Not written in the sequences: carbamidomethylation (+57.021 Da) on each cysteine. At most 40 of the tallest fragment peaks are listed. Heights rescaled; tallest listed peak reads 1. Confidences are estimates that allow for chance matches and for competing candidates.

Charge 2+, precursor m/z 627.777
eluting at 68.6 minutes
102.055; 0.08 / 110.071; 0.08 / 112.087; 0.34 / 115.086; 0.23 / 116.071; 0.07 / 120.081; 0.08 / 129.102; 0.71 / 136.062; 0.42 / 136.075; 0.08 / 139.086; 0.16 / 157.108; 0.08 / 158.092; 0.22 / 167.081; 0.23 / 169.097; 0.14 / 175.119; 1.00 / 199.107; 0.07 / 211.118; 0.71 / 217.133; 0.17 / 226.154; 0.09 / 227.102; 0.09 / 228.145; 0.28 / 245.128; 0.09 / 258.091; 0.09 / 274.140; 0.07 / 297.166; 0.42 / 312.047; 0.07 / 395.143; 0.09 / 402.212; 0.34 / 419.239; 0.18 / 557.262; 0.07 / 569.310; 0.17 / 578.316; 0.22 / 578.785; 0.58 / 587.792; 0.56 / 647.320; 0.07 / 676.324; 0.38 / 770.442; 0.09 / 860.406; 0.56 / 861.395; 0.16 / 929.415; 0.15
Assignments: y1 175.119 | y3 419.239 | y5 676.324 | y7 860.406 | b2 228.145 | b3 395.143 | y1-H2O 157.108 | y1-NH3 158.092 | y3-NH3 402.212 | b2-NH3 211.118 | b3-H3PO4 297.166 | parent-H3PO4++ 578.785 | int. PF-CO 217.133 | int. PF 245.128 | int. PC 258.091 | imm(R-NH3) 112.087 | imm(F) 120.081
Proposed sequence: ARS(ph)PSPCPFR (99%)
Modifications: phosphorylation on S3 | Bonds covered: 5 of 9 | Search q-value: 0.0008 | Organism: Homo sapiens | Precursor neutral mass: 1253.539 Da

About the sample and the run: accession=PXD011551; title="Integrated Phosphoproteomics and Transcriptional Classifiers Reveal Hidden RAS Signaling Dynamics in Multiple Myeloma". Species: Homo sapiens. Sample conditions: health: multiple myeloma; strain: MM.1S; extract: phosphopeptide enrichment (Fe3+-IMAC). Digest: trypsin. Note that the data were acquired on Q Exactive Plus with HCD fragmentation.